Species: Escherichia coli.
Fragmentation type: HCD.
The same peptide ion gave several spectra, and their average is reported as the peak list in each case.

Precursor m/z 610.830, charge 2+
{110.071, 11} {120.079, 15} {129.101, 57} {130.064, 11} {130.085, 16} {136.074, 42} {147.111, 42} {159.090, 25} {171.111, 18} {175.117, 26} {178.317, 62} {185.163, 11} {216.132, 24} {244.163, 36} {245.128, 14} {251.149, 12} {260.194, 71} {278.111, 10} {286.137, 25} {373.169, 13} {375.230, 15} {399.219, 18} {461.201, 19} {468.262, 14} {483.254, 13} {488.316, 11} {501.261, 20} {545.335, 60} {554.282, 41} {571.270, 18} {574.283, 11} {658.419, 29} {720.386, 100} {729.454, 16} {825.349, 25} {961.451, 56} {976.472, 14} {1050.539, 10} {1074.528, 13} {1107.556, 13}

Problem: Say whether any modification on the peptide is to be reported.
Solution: No, nothing to report.

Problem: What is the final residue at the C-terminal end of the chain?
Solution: K = lysine.

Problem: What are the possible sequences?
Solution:
  IGDSKPFTDIK [99%]

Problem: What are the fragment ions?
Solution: F immonium (120.079), y1-18 (129.101), y1-17 (130.085), y1 (147.111), b2 (171.111), internal-SK (216.132), internal-PF (245.128), y2 (260.194), b3 (286.137), b4 (373.169), internal-PFTD (461.201), y8^2+ (468.262), b5-18 (483.254), b5 (501.261), y10^2+ (554.282), internal-PFTDI (574.283), y6 (720.386), b9 (961.451), y9 (1050.539), b10 (1074.528), y10 (1107.556)

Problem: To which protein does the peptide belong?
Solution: Protein TraE (traE, P08322), residues 152 to 162.

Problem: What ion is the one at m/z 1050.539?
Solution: For m/z 1050.539, the assignment is y9: the last 9 residues (DSKPFTDIK), charge 1+.

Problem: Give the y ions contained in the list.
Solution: y1, y2, y6, y8, y9 and y10.

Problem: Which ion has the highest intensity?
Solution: The ion y6 accounts for m/z 720.386: the last 6 residues (PFTDIK), charge 1+.